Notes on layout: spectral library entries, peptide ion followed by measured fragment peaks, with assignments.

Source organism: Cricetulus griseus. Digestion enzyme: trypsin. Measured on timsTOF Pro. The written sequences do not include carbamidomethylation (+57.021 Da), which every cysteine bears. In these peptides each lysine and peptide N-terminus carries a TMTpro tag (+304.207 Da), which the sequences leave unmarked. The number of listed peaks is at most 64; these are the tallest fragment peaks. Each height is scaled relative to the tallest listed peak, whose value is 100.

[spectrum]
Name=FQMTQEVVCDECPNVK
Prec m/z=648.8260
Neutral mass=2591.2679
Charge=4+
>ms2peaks
* 1069.545 -> 5 (b6)
* 940.488 -> 6 (b5)
* 930.506 -> 5
* 922.479 -> 4 (b5-H2O)
* 904.491 -> 4 (y5-NH3)
* 815.459 -> 3
* 812.425 -> 13 (b4)
* 794.418 -> 16 (b4-H2O)
* 761.482 -> 23 (y4)
* 746.445 -> 5
* 744.460 -> 7 (y4-NH3)
* 713.383 -> 4
* 711.378 -> 23 (b3)
* 683.390 -> 6 (a3)
* 675.400 -> 5
* 664.433 -> 12 (y3)
* 662.369 -> 3
* 652.389 -> 6
* 632.389 -> 6
* 630.383 -> 3
* 580.341 -> 39 (b2)
* 579.355 -> 3
* 552.356 -> 11 (a2)
* 550.388 -> 13 (y2)
* 532.334 -> 7
* 469.312 -> 8
* 461.312 -> 3
* 451.284 -> 28
* 406.722 -> 3
* 405.109 -> 4
* 381.250 -> 3 (y4²⁺)
* 377.114 -> 3
* 365.214 -> 4
* 319.157 -> 6
* 307.163 -> 5
* 305.216 -> 4 (intact tag)
* 285.223 -> 6
* 277.064 -> 10
* 276.063 -> 3
* 265.284 -> 100
* 263.278 -> 98
* 261.272 -> 93
* 257.254 -> 99
* 255.252 -> 77
* 253.243 -> 70
* 241.074 -> 3
* 239.154 -> 23
* 237.132 -> 7
* 230.165 -> 3
* 219.134 -> 4
* 213.041 -> 4
* 212.104 -> 5
* 205.080 -> 2
* 201.124 -> 6
* 195.078 -> 5
* 187.090 -> 3
* 186.144 -> 4
* 185.057 -> 6
* 167.083 -> 22
* 159.087 -> 4
* 157.062 -> 6
* 140.031 -> 5
* 136.076 -> 36
* 116.021 -> 11
Certainty: 99%

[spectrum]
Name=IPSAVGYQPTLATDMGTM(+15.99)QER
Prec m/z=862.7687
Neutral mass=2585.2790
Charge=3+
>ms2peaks
* 1468.658 -> 10
* 1450.637 -> 3
* 1402.656 -> 14 (y13-CH4SO)
* 1204.565 -> 3 (y11-CH4SO)
* 1155.478 -> 11 (y10)
* 1121.637 -> 13
* 1119.625 -> 4
* 1093.645 -> 4
* 1084.445 -> 20 (y9)
* 1020.453 -> 9
* 992.571 -> 14 (b7)
* 983.376 -> 8 (y8)
* 964.584 -> 3 (a7)
* 868.364 -> 12 (y7)
* 829.508 -> 94 (b6)
* 828.507 -> 3
* 804.368 -> 8 (y7-CH4SO)
* 774.413 -> 3
* 772.491 -> 33 (b5)
* 739.326 -> 5
* 737.326 -> 8 (y6)
* 725.364 -> 3
* 709.354 -> 3
* 673.418 -> 53 (b4)
* 673.323 -> 4 (y6-CH4SO)
* 659.874 -> 3
* 656.432 -> 4
* 655.415 -> 3 (b4-H2O)
* 645.423 -> 3 (a4)
* 615.277 -> 3
* 602.381 -> 7 (b3)
* 576.316 -> 3
* 418.303 -> 31 (b1)
* 415.260 -> 4
* 390.303 -> 7 (a1)
* 349.153 -> 4 (internal GYQ)
* 333.170 -> 9
* 315.176 -> 11
* 267.290 -> 24
* 265.284 -> 24
* 261.270 -> 30
* 261.140 -> 3
* 257.254 -> 22
* 255.252 -> 26
* 253.241 -> 26
* 251.249 -> 26
* 231.148 -> 3
* 223.181 -> 6
* 219.084 -> 6
* 201.140 -> 5
* 193.100 -> 8
* 187.143 -> 4
* 185.107 -> 5
* 181.099 -> 13
* 175.120 -> 12 (y1)
* 171.113 -> 13 (internal AV)
* 168.086 -> 4
* 164.072 -> 4
* 159.092 -> 8
* 155.084 -> 3
* 153.104 -> 6
* 136.076 -> 100 (imm(Y))
* 119.055 -> 11
* 100.081 -> 3
Certainty: 95%

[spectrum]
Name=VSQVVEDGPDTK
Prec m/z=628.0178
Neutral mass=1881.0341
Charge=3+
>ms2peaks
* 1721.960 -> 3
* 1203.704 -> 8
* 1201.602 -> 4
* 1061.561 -> 3 (b7)
* 1047.524 -> 2 (y7-H2O)
* 936.491 -> 3 (y6)
* 846.549 -> 2
* 821.468 -> 9 (y5)
* 819.508 -> 3
* 817.515 -> 7 (b5)
* 807.558 -> 4
* 803.480 -> 4
* 780.478 -> 3
* 764.455 -> 9 (y4)
* 746.436 -> 12 (y4-H2O)
* 718.439 -> 34 (b4)
* 717.428 -> 3
* 690.442 -> 4 (a4)
* 689.377 -> 3
* 667.391 -> 11 (y3)
* 661.390 -> 3
* 649.385 -> 4 (y3-H2O)
* 619.367 -> 57 (b3)
* 618.374 -> 12
* 601.373 -> 4 (b3-H2O)
* 598.376 -> 3
* 590.362 -> 5
* 552.364 -> 31 (y2)
* 508.337 -> 3
* 493.304 -> 3
* 491.316 -> 4 (b2)
* 489.334 -> 8
* 488.327 -> 2
* 473.303 -> 4 (b2-H2O)
* 451.323 -> 16 (y1)
* 442.253 -> 3
* 376.260 -> 8
* 375.257 -> 3
* 373.714 -> 4
* 353.185 -> 3
* 333.160 -> 3
* 317.186 -> 7
* 309.158 -> 4
* 305.217 -> 5
* 293.156 -> 3
* 289.171 -> 2
* 287.184 -> 5
* 275.104 -> 3
* 265.283 -> 75
* 263.279 -> 83
* 259.264 -> 100
* 255.249 -> 84
* 253.238 -> 74
* 237.122 -> 3
* 232.152 -> 3
* 199.075 -> 4
* 189.143 -> 4
* 185.094 -> 3
* 179.171 -> 4
* 171.069 -> 3
* 136.070 -> 10
* 114.048 -> 3
* 110.073 -> 5
* 101.068 -> 3
Certainty: 99%